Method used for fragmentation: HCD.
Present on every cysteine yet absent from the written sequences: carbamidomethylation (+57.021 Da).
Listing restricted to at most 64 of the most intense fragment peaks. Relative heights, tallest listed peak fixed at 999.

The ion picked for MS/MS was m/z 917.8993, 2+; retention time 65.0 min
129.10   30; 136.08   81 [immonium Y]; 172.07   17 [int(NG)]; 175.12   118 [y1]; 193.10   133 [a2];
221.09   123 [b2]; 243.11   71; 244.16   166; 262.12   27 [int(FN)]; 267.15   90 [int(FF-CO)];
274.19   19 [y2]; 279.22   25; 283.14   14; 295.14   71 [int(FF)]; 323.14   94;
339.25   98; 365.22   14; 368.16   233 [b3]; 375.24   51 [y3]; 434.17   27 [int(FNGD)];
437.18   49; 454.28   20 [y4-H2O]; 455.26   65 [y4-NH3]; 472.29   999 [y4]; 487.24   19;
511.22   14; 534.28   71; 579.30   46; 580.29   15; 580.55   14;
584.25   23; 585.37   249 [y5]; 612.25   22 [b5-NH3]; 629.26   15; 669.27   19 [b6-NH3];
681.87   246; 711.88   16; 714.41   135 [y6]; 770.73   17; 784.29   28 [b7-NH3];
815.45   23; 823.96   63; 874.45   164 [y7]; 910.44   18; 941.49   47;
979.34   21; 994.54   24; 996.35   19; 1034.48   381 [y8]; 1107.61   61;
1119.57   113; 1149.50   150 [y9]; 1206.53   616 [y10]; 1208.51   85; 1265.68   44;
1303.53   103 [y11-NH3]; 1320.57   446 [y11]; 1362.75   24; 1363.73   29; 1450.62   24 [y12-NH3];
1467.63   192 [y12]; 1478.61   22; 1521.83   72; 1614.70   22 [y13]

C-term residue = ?
R = arginine.

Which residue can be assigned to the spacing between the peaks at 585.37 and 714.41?
Peak-to-peak difference 129.04; matches glutamate (E), residue mass 129.04.

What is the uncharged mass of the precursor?
1833.784 Da [(m/z − 1.00728) × 2].

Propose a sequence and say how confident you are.
* GYFFNGDCCELPTVR (prob. 99%)

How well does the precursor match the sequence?
m/z calculated: 917.8980. Resulting error: +1.4 ppm.

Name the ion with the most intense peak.
m/z 472.29 is y4: the last 4 residues (PTVR), charge 1+.

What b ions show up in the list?
b2 and b3.

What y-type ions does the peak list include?
y1, y2, y3, y4, y5, y6, y7, y8, y9, y10, y11, y12 and y13.